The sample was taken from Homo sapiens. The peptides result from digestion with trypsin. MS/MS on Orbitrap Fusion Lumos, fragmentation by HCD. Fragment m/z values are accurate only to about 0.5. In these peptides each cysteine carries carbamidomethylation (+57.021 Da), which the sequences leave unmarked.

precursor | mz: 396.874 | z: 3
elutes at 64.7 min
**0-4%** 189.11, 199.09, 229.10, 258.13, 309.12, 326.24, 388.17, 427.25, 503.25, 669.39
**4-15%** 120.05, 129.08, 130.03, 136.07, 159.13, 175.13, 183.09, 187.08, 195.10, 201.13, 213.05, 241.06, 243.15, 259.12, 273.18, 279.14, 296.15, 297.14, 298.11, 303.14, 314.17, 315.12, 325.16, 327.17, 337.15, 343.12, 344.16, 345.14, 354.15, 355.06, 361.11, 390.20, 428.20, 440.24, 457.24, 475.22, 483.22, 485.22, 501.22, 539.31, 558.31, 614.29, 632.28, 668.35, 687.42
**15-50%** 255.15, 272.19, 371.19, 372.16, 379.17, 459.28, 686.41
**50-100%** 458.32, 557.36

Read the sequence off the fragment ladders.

From precursor m/z 396.874 and charge 3+, the neutral mass comes to 1187.600 Da.

The y-ion series, read from the C-terminus, with a start of 19.018 (water plus a proton):
y1 175.13: +156.11 = R
y2 272.19: +97.06 = P
y3 371.19: +99.00 = V
y4 458.32: +87.13 = S
y5 557.36: +99.04 = V
y6 686.41: +129.05 = E
What is left from the last y ion to MH+: 502.20 = a gap, not read here

b series read N-terminus first; origin at a proton (1.007):
b2 189.11: +188.10 = maybe G + M, or S + T; order not shown
b 303.14: +114.03 = tentatively N, or G + G
b 390.20: +87.06 = S
b 503.25: +113.05 = L/I
b 632.28: +129.03 = E

Putting the steps together: [188.10 Da][114.03 Da]SLEVSVPR. This is not a full sequence. L stands for leucine or isoleucine, which have the same mass.

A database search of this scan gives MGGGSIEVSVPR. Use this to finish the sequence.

- MG: calculated 188.062, observed 188.10
- GG: calculated 114.043, observed 114.03
The whole peptide comes to 1187.597 Da, against 1187.600 measured.

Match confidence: 0.99
Peak identities: y1 +R = 175.13, y2 +P = 272.19, y3 +V = 371.19, y4 +S = 458.32, y5 +V = 557.36, y6 +E = 686.41, b2 +MG = 189.11, b4 +GG = 303.14, b5 +S = 390.20, b6 +I = 503.25, b7 +E = 632.28, y2-NH3 = 255.15, y4-H2O = 440.24, y5-H2O = 539.31, y6-H2O = 668.35, b5-H2O = 372.16, b6-H2O = 485.22, y5 13C = 558.31, y6 13C = 687.42